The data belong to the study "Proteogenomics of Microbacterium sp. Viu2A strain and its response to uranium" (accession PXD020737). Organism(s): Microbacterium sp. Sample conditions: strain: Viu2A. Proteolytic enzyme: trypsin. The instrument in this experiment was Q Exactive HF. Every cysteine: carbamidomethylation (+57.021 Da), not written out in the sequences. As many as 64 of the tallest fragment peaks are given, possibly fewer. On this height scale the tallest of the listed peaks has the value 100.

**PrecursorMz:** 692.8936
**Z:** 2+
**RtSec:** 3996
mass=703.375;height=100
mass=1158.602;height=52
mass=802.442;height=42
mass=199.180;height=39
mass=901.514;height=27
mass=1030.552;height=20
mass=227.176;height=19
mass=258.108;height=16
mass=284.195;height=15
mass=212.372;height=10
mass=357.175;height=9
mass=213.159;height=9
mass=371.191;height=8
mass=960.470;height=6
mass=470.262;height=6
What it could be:
* LLGAEVVPVTSGSR (probable, 90%)
Modified residues: none | Molecular formula: C60H105N17O20 | Monoisotopic mass: 1383.7722 Da | Share of listed intensity explained: 92% | Backbone bonds with an ion: 6 of 13 | Protein: Tryptophan synthase beta chain (trpB, A0AAJ5VEG7) | Order not shown by the fragments: P8-R14
Labelled peaks:
199.180,a2
227.176,b2
258.108,internal GAE
284.195,b3
357.175,internal GAEV
371.191,internal LGAE
703.375,y7
802.442,y8
901.514,y9
1030.552,y10
1158.602,y12